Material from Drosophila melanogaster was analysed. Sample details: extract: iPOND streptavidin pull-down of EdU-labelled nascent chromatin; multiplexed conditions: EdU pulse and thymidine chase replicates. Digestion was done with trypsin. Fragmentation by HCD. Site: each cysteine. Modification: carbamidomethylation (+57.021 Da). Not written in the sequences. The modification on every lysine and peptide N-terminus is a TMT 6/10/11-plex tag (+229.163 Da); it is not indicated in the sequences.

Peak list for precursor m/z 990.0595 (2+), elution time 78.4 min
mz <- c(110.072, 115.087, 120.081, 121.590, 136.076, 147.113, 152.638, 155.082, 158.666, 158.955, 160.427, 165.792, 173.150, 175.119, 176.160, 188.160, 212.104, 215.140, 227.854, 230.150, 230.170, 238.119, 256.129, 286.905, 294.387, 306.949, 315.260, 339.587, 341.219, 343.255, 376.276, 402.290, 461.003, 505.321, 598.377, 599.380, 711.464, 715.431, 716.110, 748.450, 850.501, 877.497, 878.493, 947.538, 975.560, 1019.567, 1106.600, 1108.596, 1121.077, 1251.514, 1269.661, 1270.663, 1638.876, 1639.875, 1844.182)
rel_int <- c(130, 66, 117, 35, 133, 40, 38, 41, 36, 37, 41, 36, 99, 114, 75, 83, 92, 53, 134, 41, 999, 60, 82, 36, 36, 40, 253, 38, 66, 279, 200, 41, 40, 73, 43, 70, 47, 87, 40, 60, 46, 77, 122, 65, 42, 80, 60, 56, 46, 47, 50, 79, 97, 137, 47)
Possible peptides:
- LPGTIYSAAEEIEK | 90%
PTMs: only the fixed ones; Formula: C84[13C]8H149N17[15N]2O28; Monoisotopic mass: 1978.1029 Da; Mass error: +0.8 ppm; Intensity explained: 43%; Bond coverage: 5 of 13; Protein match: Hydroxysteroid dehydrogenase-like protein 2 (Hsdl2, Q9VB10); Residues: 49-62
Peaks accounted for: Imm-Y = 136.076, whole tag = 230.170, internal PGT-H2O = 238.119, internal PGT = 256.129, a1 = 315.260, b1 = 343.255, y1 = 376.276, y2 = 505.321, b4 = 598.377, b5 = 711.464